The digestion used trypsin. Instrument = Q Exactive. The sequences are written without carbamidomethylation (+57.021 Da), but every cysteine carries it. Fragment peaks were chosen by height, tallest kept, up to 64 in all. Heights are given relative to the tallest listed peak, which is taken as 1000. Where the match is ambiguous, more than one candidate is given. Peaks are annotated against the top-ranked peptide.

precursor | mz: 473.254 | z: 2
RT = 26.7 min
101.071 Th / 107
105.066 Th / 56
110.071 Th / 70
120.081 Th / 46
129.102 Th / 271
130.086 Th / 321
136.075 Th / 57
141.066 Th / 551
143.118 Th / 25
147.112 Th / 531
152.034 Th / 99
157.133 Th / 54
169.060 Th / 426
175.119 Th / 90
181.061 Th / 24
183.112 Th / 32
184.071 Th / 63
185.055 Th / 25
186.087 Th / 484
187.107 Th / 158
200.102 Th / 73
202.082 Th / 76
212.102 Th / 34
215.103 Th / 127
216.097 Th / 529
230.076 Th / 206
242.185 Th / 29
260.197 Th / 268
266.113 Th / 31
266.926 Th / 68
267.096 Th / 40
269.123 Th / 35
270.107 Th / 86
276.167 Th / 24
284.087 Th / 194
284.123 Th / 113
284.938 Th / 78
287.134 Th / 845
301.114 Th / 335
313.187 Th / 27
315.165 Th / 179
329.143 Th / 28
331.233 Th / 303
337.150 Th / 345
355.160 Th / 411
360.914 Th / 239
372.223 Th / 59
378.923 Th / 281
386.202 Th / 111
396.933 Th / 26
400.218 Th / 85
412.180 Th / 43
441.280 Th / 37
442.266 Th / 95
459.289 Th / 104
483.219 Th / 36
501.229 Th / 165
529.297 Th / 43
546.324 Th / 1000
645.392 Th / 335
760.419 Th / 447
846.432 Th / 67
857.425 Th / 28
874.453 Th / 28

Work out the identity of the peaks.
y1 at 147.112, y2 at 260.197, y3 at 331.233, y4 at 459.289, y5 at 546.324, y6 at 645.392, y7 at 760.419, b2 at 186.087, b3 at 301.114, y1-18 at 129.102, y1-17 at 130.086, y2-18 at 242.185, y4-18 at 441.280, y4-17 at 442.266, y5-17 at 529.297, b2-17 at 169.060, b3-17 at 284.087, internal-VS at 187.107, internal-QA at 200.102, internal-ND-28 at 202.082, internal-DV at 215.103, internal-SQ at 216.097, internal-ND at 230.076, internal-SQA-18 at 269.123, internal-SQA at 287.134, internal-QAI at 313.187, internal-VSQ at 315.165, internal-NDV at 329.143, internal-VSQA at 386.202, internal-SQAI at 400.218, Imm-Q at 101.071

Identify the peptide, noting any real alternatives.
ANDVSQAIK
Assignment confidence: secure, 99%

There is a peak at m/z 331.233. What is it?
That peak, m/z 331.233, is y3: the last 3 residues (AIK), charge 1+.

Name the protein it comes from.
Small ribosomal subunit protein uS5 (rpsE, A0AA87NSF2, Treponema medium), residues 60 to 68.

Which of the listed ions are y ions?
y1, y2, y3, y4, y5, y6 and y7.